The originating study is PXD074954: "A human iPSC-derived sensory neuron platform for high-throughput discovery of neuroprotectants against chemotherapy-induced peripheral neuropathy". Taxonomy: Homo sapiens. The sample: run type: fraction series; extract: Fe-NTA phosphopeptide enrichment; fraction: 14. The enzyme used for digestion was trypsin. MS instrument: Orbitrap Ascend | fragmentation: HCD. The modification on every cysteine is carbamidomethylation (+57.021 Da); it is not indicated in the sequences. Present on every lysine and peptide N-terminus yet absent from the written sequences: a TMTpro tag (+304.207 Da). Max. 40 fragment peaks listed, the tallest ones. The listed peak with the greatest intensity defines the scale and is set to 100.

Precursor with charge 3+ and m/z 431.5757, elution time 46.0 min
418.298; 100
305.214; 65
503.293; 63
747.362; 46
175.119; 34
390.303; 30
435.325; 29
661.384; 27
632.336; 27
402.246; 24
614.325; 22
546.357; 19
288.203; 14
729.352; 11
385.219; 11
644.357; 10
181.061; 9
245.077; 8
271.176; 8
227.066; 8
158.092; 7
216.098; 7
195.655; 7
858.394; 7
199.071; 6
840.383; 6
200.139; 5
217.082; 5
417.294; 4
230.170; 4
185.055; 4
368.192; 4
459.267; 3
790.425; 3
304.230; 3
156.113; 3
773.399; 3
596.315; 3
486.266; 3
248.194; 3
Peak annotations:
175.119 → y1 +R
288.203 → y2 +L
402.246 → y3 +N
503.293 → y4 +T
632.336 → y5 +E
747.362 → y6 +D
418.298 → b1 +L
546.357 → b2 +Q
661.384 → b3 +D
790.425 → b4 +E
158.092 → y1-NH3
271.176 → y2-NH3
385.219 → y3-NH3
486.266 → y4-NH3
614.325 → y5-H2O
729.352 → y6-H2O
858.394 → y7-NH3
644.357 → b3-NH3
773.399 → b4-NH3
390.303 → a1
216.098 → int. TN
217.082 → int. DE-CO
227.066 → int. DE-H2O
245.077 → int. DE
305.214 → whole tag
Peptide: LQDETNLR
Posterior probability: 0.99
Not ruled out: none found
Molecular formula: C48[13C]7H94N14[15N]2O19; Calculated monoisotopic mass: 1291.7057 Da; Precursor mass error: -0.3 ppm; Intensity explained: 86%; Organism: Homo sapiens; Observed mass: 1291.705 Da; Residues the ladder does not order: none